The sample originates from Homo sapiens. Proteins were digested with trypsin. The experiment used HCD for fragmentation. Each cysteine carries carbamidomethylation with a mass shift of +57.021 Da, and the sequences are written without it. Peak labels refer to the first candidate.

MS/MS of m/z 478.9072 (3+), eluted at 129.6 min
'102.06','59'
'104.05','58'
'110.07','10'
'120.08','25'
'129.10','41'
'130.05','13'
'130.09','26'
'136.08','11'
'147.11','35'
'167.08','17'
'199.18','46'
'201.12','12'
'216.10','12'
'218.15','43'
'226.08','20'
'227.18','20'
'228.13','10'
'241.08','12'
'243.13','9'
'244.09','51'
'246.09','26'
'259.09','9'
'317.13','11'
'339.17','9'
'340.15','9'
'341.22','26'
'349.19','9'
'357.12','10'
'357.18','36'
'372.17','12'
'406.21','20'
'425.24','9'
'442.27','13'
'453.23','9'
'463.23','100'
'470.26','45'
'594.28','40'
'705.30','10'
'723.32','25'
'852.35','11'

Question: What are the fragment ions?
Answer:
mz,ion
147.11,y1
218.15,y2
349.19,y3
406.21,y4
463.23,y5
594.28,y6
723.32,y7
852.35,y8
227.18,b2
341.22,b3
470.26,b4
129.10,y1-H2O
130.09,y1-NH3
201.12,y2-NH3
705.30,y7-H2O
453.23,b4-NH3
199.18,a2
442.27,a4
216.10,int NE-CO
226.08,int NE-H2O
228.13,int IN
241.08,int EE-H2O
243.13,int EI
244.09,int NE
246.09,int MGG
259.09,int EE
317.13,int GGMA
339.17,int INE-H2O
357.18,int INE
102.06,immonium E
104.05,immonium M

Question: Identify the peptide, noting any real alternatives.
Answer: LINEIEEMGGMAK
Conf.: confident, 99%

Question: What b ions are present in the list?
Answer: b2, b3 and b4.

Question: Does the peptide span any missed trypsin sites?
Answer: No.

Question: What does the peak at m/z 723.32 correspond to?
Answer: That's y7 at m/z 723.32, in other words the last 7 residues (EMGGMAK), charge 1+.

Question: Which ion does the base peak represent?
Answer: For m/z 463.23, the assignment is y5: the last 5 residues (GGMAK), charge 1+.